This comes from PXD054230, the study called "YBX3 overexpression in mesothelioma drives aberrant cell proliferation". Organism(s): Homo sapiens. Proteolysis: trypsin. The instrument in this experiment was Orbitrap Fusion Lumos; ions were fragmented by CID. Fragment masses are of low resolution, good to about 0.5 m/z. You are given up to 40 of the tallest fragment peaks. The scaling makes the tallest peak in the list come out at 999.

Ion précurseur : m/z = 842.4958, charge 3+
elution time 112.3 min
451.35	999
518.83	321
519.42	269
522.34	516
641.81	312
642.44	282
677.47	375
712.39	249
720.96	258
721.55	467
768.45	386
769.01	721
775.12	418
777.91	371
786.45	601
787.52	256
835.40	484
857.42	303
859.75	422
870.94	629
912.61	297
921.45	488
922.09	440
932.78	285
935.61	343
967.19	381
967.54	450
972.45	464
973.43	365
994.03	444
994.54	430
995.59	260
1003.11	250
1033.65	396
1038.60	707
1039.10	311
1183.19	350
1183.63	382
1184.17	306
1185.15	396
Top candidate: (tmtpro)-ALK(tmtpro)DFVASIDATYAK(tmtpro) 99%
Calculated monoisotopic mass: 2524.4723 Da
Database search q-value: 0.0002
Organism: Homo sapiens
Order not fixed by the main ion series: A1-D4, V6-A7, T12-Y13
Interpreted peaks:
y1	451.35
b4++	518.83
y2	522.34
b7++	677.47
b8-NH3++ or b8-H2O++	712.39
b8++	720.96
b9++	777.91
y4	786.45
y4 isotope	787.52
b10++	835.40
y5	857.42
b11++	870.94
b12++ or b3	921.45
y6	972.45
y6 isotope	973.43
b5	1183.63